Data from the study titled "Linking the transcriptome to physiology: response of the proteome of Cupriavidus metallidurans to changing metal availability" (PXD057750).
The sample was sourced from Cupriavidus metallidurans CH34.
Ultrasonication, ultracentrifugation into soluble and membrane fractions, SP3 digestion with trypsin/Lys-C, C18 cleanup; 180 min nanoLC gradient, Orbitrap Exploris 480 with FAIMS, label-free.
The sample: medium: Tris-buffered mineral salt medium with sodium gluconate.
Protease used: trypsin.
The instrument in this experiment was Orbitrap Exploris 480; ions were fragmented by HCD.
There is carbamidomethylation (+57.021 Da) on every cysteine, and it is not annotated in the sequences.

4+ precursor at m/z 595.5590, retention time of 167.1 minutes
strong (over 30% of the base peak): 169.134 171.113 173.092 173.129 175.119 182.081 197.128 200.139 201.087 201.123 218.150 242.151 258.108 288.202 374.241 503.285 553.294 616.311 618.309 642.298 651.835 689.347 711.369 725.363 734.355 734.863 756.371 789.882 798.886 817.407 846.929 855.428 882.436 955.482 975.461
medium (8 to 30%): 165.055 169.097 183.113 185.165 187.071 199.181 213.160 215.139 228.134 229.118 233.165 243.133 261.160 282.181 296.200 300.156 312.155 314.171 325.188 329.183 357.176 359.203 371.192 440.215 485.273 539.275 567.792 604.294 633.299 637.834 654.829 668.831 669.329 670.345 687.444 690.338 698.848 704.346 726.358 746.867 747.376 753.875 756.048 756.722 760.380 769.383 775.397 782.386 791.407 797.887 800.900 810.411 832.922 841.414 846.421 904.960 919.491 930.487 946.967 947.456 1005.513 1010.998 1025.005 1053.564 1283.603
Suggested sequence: no peptide assigned
Measured neutral mass: 2378.207 Da